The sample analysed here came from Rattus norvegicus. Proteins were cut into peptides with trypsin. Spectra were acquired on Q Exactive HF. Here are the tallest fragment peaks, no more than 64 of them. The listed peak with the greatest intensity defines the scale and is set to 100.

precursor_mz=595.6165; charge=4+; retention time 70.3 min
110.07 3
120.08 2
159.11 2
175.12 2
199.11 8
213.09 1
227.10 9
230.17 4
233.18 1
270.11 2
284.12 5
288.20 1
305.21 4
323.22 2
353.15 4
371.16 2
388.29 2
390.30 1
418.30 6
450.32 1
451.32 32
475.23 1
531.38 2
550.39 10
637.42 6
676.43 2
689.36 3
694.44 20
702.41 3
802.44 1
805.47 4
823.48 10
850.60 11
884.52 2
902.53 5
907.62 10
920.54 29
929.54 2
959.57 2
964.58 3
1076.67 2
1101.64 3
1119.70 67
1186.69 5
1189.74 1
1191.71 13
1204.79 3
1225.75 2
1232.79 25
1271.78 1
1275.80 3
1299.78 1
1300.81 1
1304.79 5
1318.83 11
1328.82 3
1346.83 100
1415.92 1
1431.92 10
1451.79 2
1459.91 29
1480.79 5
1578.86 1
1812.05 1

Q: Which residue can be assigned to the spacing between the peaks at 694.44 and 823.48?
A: The gap amounts to 129.04; the matching residue is glutamate (E) at residue mass 129.04.

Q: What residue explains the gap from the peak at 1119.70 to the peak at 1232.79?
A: With a residue mass of 113.08, leucine or isoleucine (L/I) matches the gap of 113.09.

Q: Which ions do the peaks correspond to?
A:
mz,ion
451.32,y1 +K(tmtpro)
550.39,y2 +V
637.42,y3 +S
694.44,y4 +G
823.48,y5 +E
920.54,y6 +P
418.30,b1 +(tmtpro)-L
850.60,b2 +K(tmtpro)
907.62,b3 +G
1119.70,b5 +PD
1232.79,b6 +I
1346.83,b7 +N
1459.91,b8 +L
676.43,y4-18
805.47,y5-18
902.53,y6-18
1328.82,b7-18
1812.05,b12-18
390.30,a1
1204.79,a6
1318.83,a7
1431.92,a8
199.11,PE-28 internal
213.09,PD internal
227.10,PE internal
270.11,GPD internal
284.12,PEG internal
371.16,PEGS internal
702.41,K(tmtpro)GPD internal
305.21,whole tag

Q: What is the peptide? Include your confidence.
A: (tmtpro)-LK(tmtpro)GPDINLPEGSVK(tmtpro) [almost certain, 99%]